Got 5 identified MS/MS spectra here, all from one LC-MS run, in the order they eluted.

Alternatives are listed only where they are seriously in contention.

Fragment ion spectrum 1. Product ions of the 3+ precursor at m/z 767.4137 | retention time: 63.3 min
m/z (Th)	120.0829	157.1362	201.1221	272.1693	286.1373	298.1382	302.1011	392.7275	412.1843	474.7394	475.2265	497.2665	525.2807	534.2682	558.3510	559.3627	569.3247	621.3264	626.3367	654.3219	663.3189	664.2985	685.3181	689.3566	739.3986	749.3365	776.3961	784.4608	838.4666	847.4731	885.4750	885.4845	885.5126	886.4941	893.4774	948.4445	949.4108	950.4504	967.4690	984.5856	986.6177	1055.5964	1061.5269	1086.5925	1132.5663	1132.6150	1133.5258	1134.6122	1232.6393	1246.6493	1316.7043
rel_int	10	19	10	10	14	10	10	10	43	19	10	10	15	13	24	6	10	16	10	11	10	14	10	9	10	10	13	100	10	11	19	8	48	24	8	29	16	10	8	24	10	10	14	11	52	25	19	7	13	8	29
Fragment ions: 157.1362 a2; 298.1382 internal PEA; 392.7275 y7(2+); 412.1843 internal PEAN; 534.2682 b5; 558.3510 y5; 784.4608 y7; 885.5126 y8; 984.5856 y9; 1055.5964 y10; 1132.5663 b11; 1316.7043 b13
Likeliest peptide: AIPDHLAELGDLAVTPEANIIK [highly likely, 90%]
Cleavages seen: 7 of 21
Stretches of unproven order: A1-H5, L6-D11, P16-E17, A18-K22

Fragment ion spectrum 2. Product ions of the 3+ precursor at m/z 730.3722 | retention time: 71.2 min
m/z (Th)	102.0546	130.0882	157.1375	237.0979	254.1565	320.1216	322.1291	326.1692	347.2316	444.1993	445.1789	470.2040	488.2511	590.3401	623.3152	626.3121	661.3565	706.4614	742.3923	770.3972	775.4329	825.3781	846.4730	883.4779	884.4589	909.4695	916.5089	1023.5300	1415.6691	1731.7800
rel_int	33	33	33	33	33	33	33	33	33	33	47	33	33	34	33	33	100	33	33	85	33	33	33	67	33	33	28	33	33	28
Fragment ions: 130.0882 y1-NH3; 320.1216 b3; 347.2316 y3; 661.3565 y7; 742.3923 a7; 770.3972 b7; 883.4779 b8; 916.5089 y10; 1415.6691 b13
Likeliest peptide: FGDLSHILFDQAALAAGDSLK [highly likely, 90%]
Cleavages seen: 7 of 20
Stretches of unproven order: F1-D3, L4-I7, F9-Q11, A15-D18, S19-K21

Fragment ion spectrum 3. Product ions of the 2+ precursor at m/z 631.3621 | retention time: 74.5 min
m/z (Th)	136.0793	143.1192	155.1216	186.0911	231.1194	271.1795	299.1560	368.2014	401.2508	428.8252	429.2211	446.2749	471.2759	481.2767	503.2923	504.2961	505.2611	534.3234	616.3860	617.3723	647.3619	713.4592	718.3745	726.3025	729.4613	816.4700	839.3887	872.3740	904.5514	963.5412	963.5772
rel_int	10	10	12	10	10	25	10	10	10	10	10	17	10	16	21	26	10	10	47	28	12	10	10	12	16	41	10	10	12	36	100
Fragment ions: 186.0911 b3; 446.2749 y4; 503.2923 y5; 616.3860 y6; 729.4613 y7; 816.4700 b9; 963.5772 y9
Likeliest peptide: AGGIFSILGSLAR [highly likely, 90%]
Cleavages seen: 6 of 12
Stretches of unproven order: A1-G3, F5-S6, S10-R13

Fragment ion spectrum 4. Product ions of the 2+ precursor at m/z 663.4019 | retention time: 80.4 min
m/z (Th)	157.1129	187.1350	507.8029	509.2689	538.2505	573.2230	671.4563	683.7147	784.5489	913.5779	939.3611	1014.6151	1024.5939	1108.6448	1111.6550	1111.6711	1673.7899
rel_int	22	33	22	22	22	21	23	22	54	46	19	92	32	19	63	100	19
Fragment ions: 671.4563 y6; 913.5779 y8; 1014.6151 y9; 1111.6711 y10
Likeliest peptide: LTPTELLNALLK [highly likely, 90%]
Cleavages seen: 4 of 11
Stretches of unproven order: L1-T2, E5-L6, L7-K12

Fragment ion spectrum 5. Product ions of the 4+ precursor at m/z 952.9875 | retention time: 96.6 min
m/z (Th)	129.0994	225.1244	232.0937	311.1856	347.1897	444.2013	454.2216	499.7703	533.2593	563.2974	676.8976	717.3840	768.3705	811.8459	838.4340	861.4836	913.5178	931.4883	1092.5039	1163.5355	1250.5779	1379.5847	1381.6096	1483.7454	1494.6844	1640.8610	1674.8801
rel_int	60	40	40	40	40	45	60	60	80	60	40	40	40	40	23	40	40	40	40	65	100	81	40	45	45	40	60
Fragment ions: 232.0937 internal SGS; 347.1897 y3; 444.2013 y4-H2O; 499.7703 b9(2+); 533.2593 y5; 676.8976 b12(2+); 717.3840 y7; 861.4836 b8; 1092.5039 y10; 1163.5355 y11; 1250.5779 y12; 1379.5847 y13
Likeliest peptide: [Gln->pyro-Glu]-QKPVNTPLHLLQQLSGSLLEHLESAC[Carbamidomethyl]SQALADAEK [highly likely, 90%]
Cleavages seen: 10 of 34
Stretches of unproven order: Q1-L8, L10-Q12, Q13-L22, C26-Q28, A29-L30, A31-D32, A33-K35

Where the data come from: The peptides result from digestion with trypsin. Acquisition was done on Orbitrap Fusion.